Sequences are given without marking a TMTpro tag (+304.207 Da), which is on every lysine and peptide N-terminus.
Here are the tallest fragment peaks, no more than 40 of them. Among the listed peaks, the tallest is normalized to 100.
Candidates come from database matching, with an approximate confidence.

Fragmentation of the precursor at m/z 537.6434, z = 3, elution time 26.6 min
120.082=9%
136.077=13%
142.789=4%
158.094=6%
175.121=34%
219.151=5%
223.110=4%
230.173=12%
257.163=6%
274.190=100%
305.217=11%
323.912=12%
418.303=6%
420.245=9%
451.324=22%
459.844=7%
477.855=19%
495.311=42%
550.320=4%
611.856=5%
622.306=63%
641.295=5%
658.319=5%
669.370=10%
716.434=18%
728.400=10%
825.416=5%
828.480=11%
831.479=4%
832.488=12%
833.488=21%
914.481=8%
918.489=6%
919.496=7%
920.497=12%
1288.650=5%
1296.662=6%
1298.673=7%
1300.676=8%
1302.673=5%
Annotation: {"y1 +R": 175.121, "y2 +V": 274.190, "y6++": 495.311, "b1 +D": 420.245, "b3 +SD": 622.306, "b6++ +PAK": 611.856, "b7++ +D": 669.370, "y1-NH3": 158.094, "y2-NH3": 257.163, "int(DPAK)": 716.434, "intact tag": 305.217}
Sequences that fit:
1. DSDPAKDVR (secure)
Modified residues: only the fixed ones | Formula: C56[13C]14H117N15[15N]4O23 | Calculated mass: 1609.8921 Da | Precursor error: +10.1 ppm | Matched intensity: 54% | Bond coverage: 5 of 8 | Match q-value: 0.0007 | Protein match: tRNA (guanine(37)-N(1))-methyltransferase (Trmt5, Q9D0C4) | Protein positions: 417-425 | Organism: Mus musculus

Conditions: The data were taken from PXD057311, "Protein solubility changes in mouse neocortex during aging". Taxon: Mus musculus. Conditions of this sample: run type: fraction series; material: neocortex; fraction: basic pH fraction 42. Protein digestion was performed with trypsin. MS2 spectra: HCD, acquired on Orbitrap Exploris 480.